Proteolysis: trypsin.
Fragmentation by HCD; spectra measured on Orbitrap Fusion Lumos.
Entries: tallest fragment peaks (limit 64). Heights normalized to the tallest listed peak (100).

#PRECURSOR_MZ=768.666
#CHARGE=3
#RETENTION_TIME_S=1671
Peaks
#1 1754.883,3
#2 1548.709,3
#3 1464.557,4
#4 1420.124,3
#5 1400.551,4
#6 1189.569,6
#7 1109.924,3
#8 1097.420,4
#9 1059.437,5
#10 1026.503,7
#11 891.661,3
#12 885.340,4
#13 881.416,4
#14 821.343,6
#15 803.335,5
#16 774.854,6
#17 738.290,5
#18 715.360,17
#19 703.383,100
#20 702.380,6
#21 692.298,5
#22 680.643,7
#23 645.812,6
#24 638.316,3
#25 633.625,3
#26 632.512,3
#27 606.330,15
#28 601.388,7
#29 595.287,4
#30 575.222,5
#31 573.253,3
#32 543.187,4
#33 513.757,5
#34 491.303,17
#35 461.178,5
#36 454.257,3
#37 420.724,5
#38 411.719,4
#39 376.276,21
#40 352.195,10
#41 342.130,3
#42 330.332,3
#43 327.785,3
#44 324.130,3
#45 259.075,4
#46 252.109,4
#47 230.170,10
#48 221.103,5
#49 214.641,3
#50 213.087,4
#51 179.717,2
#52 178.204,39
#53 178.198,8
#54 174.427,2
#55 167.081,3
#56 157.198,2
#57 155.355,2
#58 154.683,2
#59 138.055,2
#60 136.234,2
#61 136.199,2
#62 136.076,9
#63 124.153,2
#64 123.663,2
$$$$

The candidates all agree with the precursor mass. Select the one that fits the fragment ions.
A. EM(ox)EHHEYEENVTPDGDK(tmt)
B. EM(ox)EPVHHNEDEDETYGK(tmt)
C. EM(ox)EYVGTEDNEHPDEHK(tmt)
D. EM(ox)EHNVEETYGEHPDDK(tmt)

D.

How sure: 99%
Peak assignments:
| m/z | ion |
|---|---|
| 376.276 | y(1) |
| 491.303 | y(2) |
| 606.330 | y(3) |
| 703.383 | y(4) |
| 352.195 | y(4)++ |
| 420.724 | y(5)++ |
| 1026.503 | y(7) |
| 513.757 | y(7)++ |
| 1189.569 | y(8) |
| 595.287 | y(8)++ |
| 645.812 | y(9)++ |
| 1548.709 | y(11) |
| 774.854 | y(11)++ |
| 881.416 | y(13)++ |
| 633.625 | y(14)+++ |
| 543.187 | b(4) |
| 885.340 | b(7) |
| 1464.557 | b(12) |
| 411.719 | y(5)-H2O++ |
| 213.087 | b(2)-CH4SO |
| 259.075 | b(2)-H2O |
| 342.130 | b(3)-CH4SO |
| 692.298 | b(6)-CH4SO |
| 738.290 | b(6)-H2O |
| 821.343 | b(7)-CH4SO |
| 1097.420 | b(9)-H2O |
| 252.109 | internal HN |
| 324.130 | internal GEH |
| 136.076 | imm Y |
| 230.170 | tag ion |